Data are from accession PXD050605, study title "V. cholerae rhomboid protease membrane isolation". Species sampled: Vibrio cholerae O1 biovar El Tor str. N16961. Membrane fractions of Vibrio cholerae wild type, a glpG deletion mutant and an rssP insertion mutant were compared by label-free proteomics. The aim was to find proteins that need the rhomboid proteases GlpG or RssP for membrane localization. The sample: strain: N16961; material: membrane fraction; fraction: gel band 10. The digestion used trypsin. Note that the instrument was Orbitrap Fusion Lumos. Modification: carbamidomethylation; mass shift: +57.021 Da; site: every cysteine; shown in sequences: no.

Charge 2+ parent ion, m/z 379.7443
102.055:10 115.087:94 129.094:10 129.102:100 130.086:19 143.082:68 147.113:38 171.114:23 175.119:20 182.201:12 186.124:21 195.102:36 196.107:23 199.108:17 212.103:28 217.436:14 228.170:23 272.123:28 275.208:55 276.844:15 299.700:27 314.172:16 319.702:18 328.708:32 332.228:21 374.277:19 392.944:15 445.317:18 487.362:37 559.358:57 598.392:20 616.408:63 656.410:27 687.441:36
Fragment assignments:
147.113	y1 +K
275.208	y2 +K
374.277	y3 +V
487.362	y4 +L
616.408	y5 +E
687.441	y6 +A
143.082	b2 +AA
272.123	b3 +E
129.102	y1-H2O
130.086	y1-NH3
598.392	y5-H2O
299.700	y5-H2O++
115.087	a2
228.170	int. VK
314.172	int. AEL
102.055	imm. E
Proposed peptides:
  AAELVKK: 90%
Modifications: none; Molecular formula: C34H63N9O10; Monoisotopic mass: 757.4698 Da; Precursor error: +5.6 ppm; Matched intensity: 62%; Bonds covered: 6 of 6; Source protein: Large ribosomal subunit protein uL22 (rplV, Q9KNY9); Position in protein: 43-49; Measured neutral mass: 757.474 Da; Order not shown by the fragments: none
Another precursor seems to contribute: TPNLGKK, charge 2, m/z 379.23; its peaks: b2 199.108, y3 332.228, y4 445.317, y5 559.358, y6 656.410